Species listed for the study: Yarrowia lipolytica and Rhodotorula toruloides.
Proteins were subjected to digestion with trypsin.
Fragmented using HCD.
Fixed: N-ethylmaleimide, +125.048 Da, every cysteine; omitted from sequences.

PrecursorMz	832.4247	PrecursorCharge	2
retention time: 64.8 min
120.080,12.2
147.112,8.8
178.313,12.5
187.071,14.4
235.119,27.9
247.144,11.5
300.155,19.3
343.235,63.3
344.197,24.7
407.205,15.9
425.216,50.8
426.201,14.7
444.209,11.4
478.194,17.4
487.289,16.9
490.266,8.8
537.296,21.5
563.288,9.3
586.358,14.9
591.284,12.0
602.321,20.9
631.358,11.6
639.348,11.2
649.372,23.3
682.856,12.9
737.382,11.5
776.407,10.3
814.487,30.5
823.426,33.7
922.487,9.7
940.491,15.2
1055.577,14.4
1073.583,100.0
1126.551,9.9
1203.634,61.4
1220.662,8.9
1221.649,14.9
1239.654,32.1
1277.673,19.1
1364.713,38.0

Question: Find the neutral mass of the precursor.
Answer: First m/z − 1.00728, then × 2: 1662.835 Da.

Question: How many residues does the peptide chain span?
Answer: Residue count: 16.

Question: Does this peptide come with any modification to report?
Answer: No reportable modification.

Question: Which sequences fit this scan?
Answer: DAISGFPSLHTIPHTA (99%)

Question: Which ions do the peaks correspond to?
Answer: 1073.583 [y10], 425.216 [y4], 1364.713 [y13], 823.426 [precursor-H2O++], 1239.654 [b12], 235.119 [int(PH)], 649.372 [int(PSLHTI)], 537.296 [y10++], 300.155 [b3], 1277.673 [y12], 407.205 [y4-H2O], 1221.649 [b12-H2O], 426.201 [b5-H2O], 1055.577 [y10-H2O], 187.071 [b2], 682.856 [y13++], 120.080 [imm. F], 591.284 [b6], 737.382 [b14++], 444.209 [b5], 639.348 [y6], 776.407 [y7], 1126.551 [b11], 563.288 [a6], 1220.662 [y11]

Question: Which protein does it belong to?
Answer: 5'-3' exoribonuclease 1 (RHTO0S_03e09362g, A0A061ALG1, Rhodotorula toruloides), residues 809 to 824 (other genes whose proteins hold it: 3).